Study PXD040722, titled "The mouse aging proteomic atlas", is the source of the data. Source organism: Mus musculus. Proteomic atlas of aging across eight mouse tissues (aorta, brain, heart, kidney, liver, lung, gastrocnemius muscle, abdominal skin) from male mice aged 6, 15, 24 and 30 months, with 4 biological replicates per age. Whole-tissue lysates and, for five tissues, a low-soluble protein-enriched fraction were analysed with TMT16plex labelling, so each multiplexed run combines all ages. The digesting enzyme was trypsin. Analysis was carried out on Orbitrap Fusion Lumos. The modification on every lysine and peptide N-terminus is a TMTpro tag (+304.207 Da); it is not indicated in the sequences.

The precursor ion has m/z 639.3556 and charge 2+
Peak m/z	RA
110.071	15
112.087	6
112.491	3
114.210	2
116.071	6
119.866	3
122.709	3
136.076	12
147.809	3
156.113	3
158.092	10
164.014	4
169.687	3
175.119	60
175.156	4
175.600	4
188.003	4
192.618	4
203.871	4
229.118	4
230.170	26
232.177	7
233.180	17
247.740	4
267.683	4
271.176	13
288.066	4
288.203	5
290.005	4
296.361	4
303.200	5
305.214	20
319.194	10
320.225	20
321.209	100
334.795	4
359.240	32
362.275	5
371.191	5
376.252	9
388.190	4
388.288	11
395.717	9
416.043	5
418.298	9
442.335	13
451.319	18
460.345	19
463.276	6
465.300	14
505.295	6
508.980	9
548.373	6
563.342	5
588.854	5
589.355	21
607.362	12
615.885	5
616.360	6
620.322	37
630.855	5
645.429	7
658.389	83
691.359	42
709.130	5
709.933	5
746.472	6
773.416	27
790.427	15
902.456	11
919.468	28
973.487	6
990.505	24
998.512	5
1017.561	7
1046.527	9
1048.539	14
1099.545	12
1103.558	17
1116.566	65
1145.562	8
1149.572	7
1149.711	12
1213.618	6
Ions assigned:
658.389 → y(6)
175.119 → y(1)
691.359 → b(4)
620.322 → b(3)
359.240 → y(3)
919.468 → b(6)
773.416 → y(7)
990.505 → b(7)
305.214 → cleaved tag
790.427 → b(5)
271.176 → y(2)-NH3
902.456 → y(8)
158.092 → y(1)-NH3
376.252 → b(1)
505.295 → b(2)
112.087 → imm. R-NH3
371.191 → int(AVEA)
288.203 → y(2)
Assignment: AEDAVEAIR [99%]
Formula: C48[13C]7H93N13[15N]2O19
Share of listed intensity explained: 39%
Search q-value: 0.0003
Measured neutral mass: 1276.697 Da
Order not fixed by the main ion series: none